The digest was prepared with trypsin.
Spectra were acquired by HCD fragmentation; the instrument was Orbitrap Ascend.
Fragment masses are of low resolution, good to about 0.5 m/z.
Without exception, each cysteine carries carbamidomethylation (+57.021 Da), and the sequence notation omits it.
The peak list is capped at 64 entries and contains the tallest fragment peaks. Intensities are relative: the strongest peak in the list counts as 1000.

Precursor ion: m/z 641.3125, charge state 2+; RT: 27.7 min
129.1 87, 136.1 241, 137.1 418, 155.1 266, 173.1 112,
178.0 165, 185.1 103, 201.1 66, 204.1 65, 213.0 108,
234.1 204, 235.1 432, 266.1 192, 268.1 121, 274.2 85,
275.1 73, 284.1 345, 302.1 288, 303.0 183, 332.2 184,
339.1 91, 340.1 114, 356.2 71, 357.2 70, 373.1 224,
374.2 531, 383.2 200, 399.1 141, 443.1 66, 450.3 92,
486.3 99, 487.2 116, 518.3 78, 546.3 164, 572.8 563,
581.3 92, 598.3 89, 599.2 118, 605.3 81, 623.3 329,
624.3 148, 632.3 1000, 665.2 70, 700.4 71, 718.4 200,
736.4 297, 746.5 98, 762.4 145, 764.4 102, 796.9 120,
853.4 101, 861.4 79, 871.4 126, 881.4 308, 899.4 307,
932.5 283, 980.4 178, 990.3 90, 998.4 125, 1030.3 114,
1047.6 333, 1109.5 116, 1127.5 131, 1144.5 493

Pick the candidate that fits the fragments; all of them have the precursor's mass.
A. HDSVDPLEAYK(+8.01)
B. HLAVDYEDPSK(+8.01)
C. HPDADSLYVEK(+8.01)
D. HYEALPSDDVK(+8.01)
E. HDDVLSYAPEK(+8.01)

C = HPDADSLYVEK(+8.01). Looking at matched b and y ions, we get 7 for A, 8 for B, 18 for C, 5 for D and 6 for E.

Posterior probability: 99%
What each peak is: immonium Y at 136.1; y1-18 at 137.1; y1 at 155.1; b2 at 235.1; y2 at 284.1; b3-18 at 332.2; y6^2+ at 374.2; y3 at 383.2; b8^2+ at 450.3; b5-18 at 518.3; y4 at 546.3; y10^2+ at 572.8; b6-18 at 605.3; b6 at 623.3; b6 M+1 at 624.3; precursor-18^2+ at 632.3; b7-18 at 718.4; b7 at 736.4; y6 at 746.5; y7 at 861.4; a8 at 871.4; b8-18 at 881.4; b8 at 899.4; y8 at 932.5; b9-18 at 980.4; b9 at 998.4; y9 at 1047.6; b10-18 at 1109.5; b10 at 1127.5; y10 at 1144.5